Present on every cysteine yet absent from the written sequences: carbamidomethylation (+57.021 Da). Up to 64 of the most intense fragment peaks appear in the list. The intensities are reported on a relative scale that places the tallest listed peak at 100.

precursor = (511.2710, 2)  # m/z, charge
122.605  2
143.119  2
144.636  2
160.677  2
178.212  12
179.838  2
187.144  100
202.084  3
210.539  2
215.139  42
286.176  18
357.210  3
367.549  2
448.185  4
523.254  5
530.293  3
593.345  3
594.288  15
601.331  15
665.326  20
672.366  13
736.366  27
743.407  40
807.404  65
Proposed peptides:
  TLAAAASM(ox)AAK	very strong, 99%
Modified residues: oxidation on M8
Molecular formula: C42H76N12O15S
Calculated monoisotopic mass: 1020.5274 Da
Error: +0.1 ppm
Intensity explained: 91%
Bond coverage: 5 of 10
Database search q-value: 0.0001
Precursor neutral mass: 1020.527 Da
Stretches of unproven order: T1-L2, S7-K11
Peaks accounted for:
187.144 → a2
215.139 → b2
286.176 → b3
357.210 → b4
523.254 → y5
530.293 → y6-64
594.288 → y6
601.331 → y7-64
665.326 → y7
672.366 → y8-64
736.366 → y8
743.407 → y9-64
807.404 → y9

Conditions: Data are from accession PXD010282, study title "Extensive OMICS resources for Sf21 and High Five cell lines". The study covers Spodoptera frugiperda and Trichoplusia ni. Experimental condition: strain: High Five; material: cells; extract: tryptic peptides, high pH reversed-phase prefractionated; method: MaxQuant Andromeda peak list, HCD FTMS. The proteins underwent trypsin digestion. The peak lists were processed by MaxQuant, which moves fragments of known charge to their 1+ m/z.